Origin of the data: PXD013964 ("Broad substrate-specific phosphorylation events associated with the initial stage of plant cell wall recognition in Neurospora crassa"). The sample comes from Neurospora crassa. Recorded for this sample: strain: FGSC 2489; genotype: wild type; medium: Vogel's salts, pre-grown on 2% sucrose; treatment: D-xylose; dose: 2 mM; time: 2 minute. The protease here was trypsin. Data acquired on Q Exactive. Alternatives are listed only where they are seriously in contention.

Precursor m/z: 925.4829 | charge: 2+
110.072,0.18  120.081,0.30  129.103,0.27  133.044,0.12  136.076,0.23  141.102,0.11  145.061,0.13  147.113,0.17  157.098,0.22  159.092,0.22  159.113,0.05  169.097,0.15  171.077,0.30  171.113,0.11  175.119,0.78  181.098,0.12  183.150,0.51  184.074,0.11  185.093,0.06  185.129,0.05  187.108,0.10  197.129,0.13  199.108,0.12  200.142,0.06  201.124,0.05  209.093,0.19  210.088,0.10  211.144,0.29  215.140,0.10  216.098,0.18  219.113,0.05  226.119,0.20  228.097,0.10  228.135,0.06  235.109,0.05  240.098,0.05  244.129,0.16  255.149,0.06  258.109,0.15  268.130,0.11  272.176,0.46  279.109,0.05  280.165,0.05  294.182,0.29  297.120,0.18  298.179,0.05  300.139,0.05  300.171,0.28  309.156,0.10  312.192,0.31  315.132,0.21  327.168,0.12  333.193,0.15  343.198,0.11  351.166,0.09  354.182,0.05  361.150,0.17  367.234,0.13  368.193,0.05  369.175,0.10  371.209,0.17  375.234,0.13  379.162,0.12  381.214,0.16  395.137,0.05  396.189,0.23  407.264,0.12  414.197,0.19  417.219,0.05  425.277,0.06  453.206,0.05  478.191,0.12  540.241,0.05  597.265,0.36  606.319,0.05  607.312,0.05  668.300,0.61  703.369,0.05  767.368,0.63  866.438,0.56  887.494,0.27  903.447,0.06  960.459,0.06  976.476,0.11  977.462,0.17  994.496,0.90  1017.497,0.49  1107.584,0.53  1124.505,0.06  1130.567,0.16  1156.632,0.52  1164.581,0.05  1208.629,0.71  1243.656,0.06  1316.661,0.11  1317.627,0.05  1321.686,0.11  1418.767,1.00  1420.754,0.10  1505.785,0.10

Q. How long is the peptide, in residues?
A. 18 residues.

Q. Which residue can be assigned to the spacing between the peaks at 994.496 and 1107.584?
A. A residue mass of 113.084, that of leucine or isoleucine (L/I), matches the observed gap of 113.088.

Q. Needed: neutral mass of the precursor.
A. Neutral mass = 2 × (m/z − 1.00728) = 1848.951 Da.

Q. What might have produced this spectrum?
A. VGSTSPITIQVVAGSYDR
Estimated confidence: 0.99

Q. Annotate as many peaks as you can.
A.
a2: 129.10
immonium Y: 136.08
int(GS): 145.06
b2: 157.10
int(VA): 171.11
y1: 175.12
int(PI-CO): 183.15
int(SP): 185.09
int(IT-H2O): 197.13
int(PI): 211.14
int(IT): 215.14
int(AGS): 216.10
b3-H2O: 226.12
int(QV): 228.14
b3: 244.13
int(SPI-H2O): 280.17
int(PIT-H2O): 294.18
int(SPI): 298.18
int(PIT): 312.19
b4-H2O: 327.17
int(TIQ): 343.20
int(AGSY): 379.16
b5-H2O: 414.20
int(PITI): 425.28
y3: 453.21
y4: 540.24
y5: 597.27
y6: 668.30
y7: 767.37
y8: 866.44
y9-H2O: 976.48
y9-NH3: 977.46
y9: 994.50
y10: 1107.58
y11: 1208.63
y13: 1418.77
y14: 1505.79

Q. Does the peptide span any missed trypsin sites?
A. No site was missed.

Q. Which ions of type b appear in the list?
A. b2 and b3.